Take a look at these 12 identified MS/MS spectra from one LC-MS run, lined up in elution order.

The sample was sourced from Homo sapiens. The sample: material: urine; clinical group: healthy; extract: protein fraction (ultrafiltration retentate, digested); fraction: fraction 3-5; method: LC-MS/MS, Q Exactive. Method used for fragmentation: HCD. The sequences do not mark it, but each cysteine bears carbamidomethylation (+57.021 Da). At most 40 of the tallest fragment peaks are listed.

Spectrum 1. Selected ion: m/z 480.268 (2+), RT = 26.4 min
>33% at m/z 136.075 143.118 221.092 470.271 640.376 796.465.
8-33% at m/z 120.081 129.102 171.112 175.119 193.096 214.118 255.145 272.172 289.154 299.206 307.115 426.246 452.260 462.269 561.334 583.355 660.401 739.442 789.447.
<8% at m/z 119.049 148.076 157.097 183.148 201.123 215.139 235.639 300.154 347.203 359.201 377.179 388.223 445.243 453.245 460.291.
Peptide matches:
* YGVGLPTPR [0.99]
Modified residues: none | Cleavages seen: 7 of 8
Annotation: y1 (175.119), y2 (272.172), y4 (470.271), y4^2 (235.639), y5 (583.355), y6 (640.376), y7 (739.442), y8 (796.465), b2 (221.092), b4 (377.179), y2-NH3 (255.145), y4-H2O (452.260), y4-NH3 (453.245), a2 (193.096), internal GV-CO (129.102), internal GL-CO (143.118), internal GV (157.097), internal GL (171.112), internal GVG (214.118), Imm-Y (136.075)

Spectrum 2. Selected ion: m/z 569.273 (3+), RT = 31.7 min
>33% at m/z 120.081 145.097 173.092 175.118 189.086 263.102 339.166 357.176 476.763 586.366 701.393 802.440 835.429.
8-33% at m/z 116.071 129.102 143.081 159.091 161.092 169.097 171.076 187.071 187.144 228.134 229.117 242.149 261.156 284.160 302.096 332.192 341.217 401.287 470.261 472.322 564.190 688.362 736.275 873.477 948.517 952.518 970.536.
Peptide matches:
* TAFDADDPATDNALLR [0.99]
Modified residues: none | Cleavages seen: 9 of 15
Annotation: y1 (175.118), y3 (401.287), y4 (472.322), y5 (586.366), y6 (701.393), y7 (802.440), y8 (873.477), y9 (970.536), b2 (173.092), b7 (736.275), y9-H2O (952.518), y9-H2O^2 (476.763), a2 (145.097), internal PA (169.097), internal DA (187.071), internal FD (263.102), internal DAD (302.096), Imm-F (120.081)

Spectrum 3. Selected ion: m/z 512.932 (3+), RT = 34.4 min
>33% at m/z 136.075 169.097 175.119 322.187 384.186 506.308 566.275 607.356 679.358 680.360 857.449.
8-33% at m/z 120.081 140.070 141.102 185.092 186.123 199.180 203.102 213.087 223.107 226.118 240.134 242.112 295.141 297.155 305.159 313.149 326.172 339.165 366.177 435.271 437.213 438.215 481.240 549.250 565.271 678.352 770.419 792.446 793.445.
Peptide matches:
* SGPAAPAQSYTALFR [0.99]
Modified residues: none | Cleavages seen: 11 of 14
Annotation: y1 (175.119), y2 (322.187), y3 (435.271), y4 (506.308), y5 (607.356), y6 (770.419), y7 (857.449), b3 (242.112), b4 (313.149), b5 (384.186), b6 (481.240), y2-NH3 (305.159), b4-H2O (295.141), b5-H2O (366.177), internal PA-CO (141.102), internal PA (169.097), internal GPA (226.118), internal PAA (240.134), internal PAQ (297.155), Imm-F (120.081), Imm-Y (136.075)

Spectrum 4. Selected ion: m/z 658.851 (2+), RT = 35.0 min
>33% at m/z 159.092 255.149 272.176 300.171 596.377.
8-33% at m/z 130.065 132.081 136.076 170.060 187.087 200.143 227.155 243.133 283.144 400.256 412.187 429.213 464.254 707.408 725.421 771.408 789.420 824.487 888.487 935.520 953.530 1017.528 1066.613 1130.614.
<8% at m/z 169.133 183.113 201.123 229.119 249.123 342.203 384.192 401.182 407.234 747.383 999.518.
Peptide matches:
* WLEVEPVGM[+15.9949]LK [0.99]
Modified residues: oxidation on M9 | Cleavages seen: 6 of 10
Annotation: y3 (407.234), y4 (464.254), y7 (789.420), y8 (888.487), y9 (1017.528), y10 (1130.614), b2 (300.171), b3 (429.213), y4-CH4SO (400.256), y6-CH4SO (596.377), y7-CH4SO (725.421), y7-H2O (771.408), y8-CH4SO (824.487), y9-CH4SO (953.530), y9-H2O (999.518), y10-CH4SO (1066.613), a2 (272.176), internal EV-CO (201.123), internal EV (229.119), internal LE (243.133), internal LEV (342.203), Imm-W (159.092)

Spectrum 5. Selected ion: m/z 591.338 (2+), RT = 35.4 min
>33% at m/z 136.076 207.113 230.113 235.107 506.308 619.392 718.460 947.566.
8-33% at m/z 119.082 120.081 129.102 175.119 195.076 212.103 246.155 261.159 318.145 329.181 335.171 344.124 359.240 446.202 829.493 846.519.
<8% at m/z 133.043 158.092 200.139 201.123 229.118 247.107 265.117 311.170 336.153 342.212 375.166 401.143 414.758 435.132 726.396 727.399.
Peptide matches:
* AYTQVIFLAR [0.99]
Modified residues: none | Cleavages seen: 8 of 9
Annotation: y1 (175.119), y2 (246.155), y3 (359.240), y4 (506.308), y5 (619.392), y6 (718.460), y7 (846.519), y8 (947.566), b2 (235.107), b3 (336.153), y1-NH3 (158.092), y3-NH3 (342.212), y7-NH3 (829.493), b3-H2O (318.145), b4-H2O (446.202), a2 (207.113), internal TQ-H2O (212.103), internal TQ (230.113), internal YT-H2O (247.107), internal IF (261.159), internal YT (265.117), internal TQV-H2O (311.170), internal TQV (329.181), Imm-F (120.081), Imm-Y (136.076)

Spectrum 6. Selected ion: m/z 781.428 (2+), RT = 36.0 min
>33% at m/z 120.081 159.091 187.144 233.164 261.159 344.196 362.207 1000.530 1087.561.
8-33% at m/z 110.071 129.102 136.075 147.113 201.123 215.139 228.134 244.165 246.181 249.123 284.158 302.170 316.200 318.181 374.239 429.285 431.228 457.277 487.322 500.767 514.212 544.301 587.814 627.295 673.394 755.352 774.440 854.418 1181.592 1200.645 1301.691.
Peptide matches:
* LFTISPETGEIQVK [0.99]
Modified residues: none | Cleavages seen: 9 of 13
Annotation: y1 (147.113), y2 (246.181), y3 (374.239), y4 (487.322), y7 (774.440), y9 (1000.530), y9^2 (500.767), y10 (1087.561), y11 (1200.645), y12 (1301.691), b2 (261.159), b3 (362.207), y1-H2O (129.102), b3-H2O (344.196), b4-H2O (457.277), a2 (233.164), internal TI-CO (187.144), internal IS (201.123), internal TI (215.139), internal QV (228.134), internal FT (249.123), internal TIS-H2O (284.158), internal TIS (302.170), internal PETGE (514.212), internal PETGEI (627.295), Imm-F (120.081)

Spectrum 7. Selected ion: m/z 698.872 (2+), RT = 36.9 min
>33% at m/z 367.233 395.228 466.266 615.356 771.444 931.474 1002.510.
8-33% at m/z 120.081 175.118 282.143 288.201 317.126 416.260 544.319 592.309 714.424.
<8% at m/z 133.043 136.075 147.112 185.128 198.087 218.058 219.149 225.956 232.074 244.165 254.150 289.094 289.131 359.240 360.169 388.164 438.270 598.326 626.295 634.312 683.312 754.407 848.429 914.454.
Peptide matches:
* [-17.0265]-QGLLACGVAQGALR [0.99]
Modified residues: cyclisation to pyroglutamate on the N-terminus | Cleavages seen: 11 of 13
Annotation: y1 (175.118), y2 (288.201), y3 (359.240), y4 (416.260), y5 (544.319), y6 (615.356), y7 (714.424), y8 (771.444), y9 (931.474), y10 (1002.510), b3 (282.143), b4 (395.228), b5 (466.266), b6 (626.295), b7 (683.312), y6-NH3 (598.326), y9-NH3 (914.454), a3 (254.150), a4 (367.233), a5 (438.270), internal LA (185.128), internal CG (218.058), internal AC (232.074), internal ACG (289.094), internal CGV (317.126), internal ACGV (388.164), Imm-C(cam) (133.043)

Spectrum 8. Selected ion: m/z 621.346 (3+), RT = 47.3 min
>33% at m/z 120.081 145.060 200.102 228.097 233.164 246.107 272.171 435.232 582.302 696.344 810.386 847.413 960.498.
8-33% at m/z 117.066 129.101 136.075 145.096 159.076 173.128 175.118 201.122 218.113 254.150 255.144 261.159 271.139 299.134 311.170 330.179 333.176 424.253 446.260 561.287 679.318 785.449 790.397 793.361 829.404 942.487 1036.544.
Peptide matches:
* FISIAGLTVLGTQDLGEK [0.90]
Modified residues: none | Cleavages seen: 7 of 17
Annotation: y3 (333.176), y4 (446.260), y5 (561.287), y7 (790.397), y8 (847.413), y9 (960.498), b2 (261.159), y1-H2O (129.101), y8-H2O (829.404), y9-H2O (942.487), b3-H2O (330.179), b8-H2O (785.449), a2 (233.164), Imm-F (120.081)

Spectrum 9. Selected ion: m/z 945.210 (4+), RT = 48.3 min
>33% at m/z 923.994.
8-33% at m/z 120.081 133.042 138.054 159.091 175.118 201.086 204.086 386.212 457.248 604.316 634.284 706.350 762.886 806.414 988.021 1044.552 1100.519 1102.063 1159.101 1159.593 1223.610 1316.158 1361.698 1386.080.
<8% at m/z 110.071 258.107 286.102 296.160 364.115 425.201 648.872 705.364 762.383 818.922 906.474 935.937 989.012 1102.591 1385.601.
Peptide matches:
* QIAEGTSISEMWQNDLQPLLIERYPGSPGSYAAR [0.90]
Modified residues: none | Cleavages seen: 9 of 33
Annotation: y1 (175.118), y14^2 (762.383), y15^2 (818.922), y17^2 (923.994), y18^2 (988.021), y19^2 (1044.552), y20^2 (1102.063), y21^2 (1159.101), y23^2 (1316.158), b3-NH3 (296.160), b4-NH3 (425.201), internal AEG (258.107), Imm-W (159.091), y21^2 isotope (1159.593)

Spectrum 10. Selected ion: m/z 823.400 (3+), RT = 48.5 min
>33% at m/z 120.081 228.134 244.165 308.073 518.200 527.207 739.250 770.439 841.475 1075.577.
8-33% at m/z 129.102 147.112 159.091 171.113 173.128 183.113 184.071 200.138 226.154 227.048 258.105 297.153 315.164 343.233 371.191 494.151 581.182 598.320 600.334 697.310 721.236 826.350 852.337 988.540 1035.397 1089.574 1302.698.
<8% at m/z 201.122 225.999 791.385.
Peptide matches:
* CM[+15.9949]WSSALNSLNLSFAGLEQVPK [0.99]
Modified residues: oxidation on M2 | Cleavages seen: 14 of 21
Annotation: y1 (147.112), y2 (244.165), y3 (343.233), y5 (600.334), y7 (770.439), y8 (841.475), y9 (988.540), y10 (1075.577), y12 (1302.698), b2 (308.073), b3 (494.151), b4 (581.182), b6 (739.250), b7 (852.337), y1-H2O (129.102), y2-H2O (226.154), b6-H2O (721.236), b9-H2O (1035.397), internal GL (171.113), internal SL-CO (173.128), internal SL-H2O (183.113), internal LN-CO (200.138), internal SL (201.122), internal LN (228.134), internal LNS-H2O (297.153), internal LNS (315.164), internal LEQ (371.191), Imm-F (120.081), Imm-W (159.091)

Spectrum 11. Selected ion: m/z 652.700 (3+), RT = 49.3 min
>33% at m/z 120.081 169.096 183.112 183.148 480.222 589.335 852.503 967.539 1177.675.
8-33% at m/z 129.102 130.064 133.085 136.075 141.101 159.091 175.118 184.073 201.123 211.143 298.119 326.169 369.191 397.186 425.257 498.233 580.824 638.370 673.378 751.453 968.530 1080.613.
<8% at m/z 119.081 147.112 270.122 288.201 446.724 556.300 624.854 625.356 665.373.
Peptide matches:
* [-17.0265]-QWVTLPAPLDTINVHLR [0.90]
Modified residues: cyclisation to pyroglutamate on the N-terminus | Cleavages seen: 13 of 16
Annotation: y1 (175.118), y2 (288.201), y3 (425.257), y5 (638.370), y6 (751.453), y7 (852.503), y9 (1080.613), y10 (1177.675), y10^2 (589.335), y11^2 (624.854), y12^2 (673.378), b2 (298.119), b3 (397.186), b4 (498.233), y10-NH3^2 (580.824), b4-H2O (480.222), a2 (270.122), a3 (369.191), internal PA-CO (141.101), internal PA (169.096), internal VT-H2O (183.112), internal LP-CO (183.148), internal VT (201.123), internal LP (211.143), internal PLD (326.169), Imm-W (159.091), y11^2 isotope (625.356)

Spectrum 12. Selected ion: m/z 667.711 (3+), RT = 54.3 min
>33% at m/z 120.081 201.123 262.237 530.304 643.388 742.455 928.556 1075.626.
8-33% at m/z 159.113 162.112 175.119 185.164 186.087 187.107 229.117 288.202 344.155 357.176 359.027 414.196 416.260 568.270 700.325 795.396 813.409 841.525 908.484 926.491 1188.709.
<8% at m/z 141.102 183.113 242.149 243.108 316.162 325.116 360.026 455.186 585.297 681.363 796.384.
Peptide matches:
* DIQGTGQLLFSVVINQLR [0.99]
Modified residues: none | Cleavages seen: 14 of 17
Annotation: y1 (175.119), y2 (288.202), y3 (416.260), y4 (530.304), y5 (643.388), y6 (742.455), y7 (841.525), y8 (928.556), y9 (1075.626), y10 (1188.709), b2 (229.117), b3 (357.176), b4 (414.196), b7 (700.325), b8 (813.409), b9 (926.491), b8-H2O (795.396), b8-NH3 (796.384), b9-H2O (908.484), a2 (201.123), internal SV-CO (159.113), internal QG (186.087), internal SV (187.107), internal IQ (242.149), internal NQ (243.108), internal QGTG (344.155), Imm-F (120.081)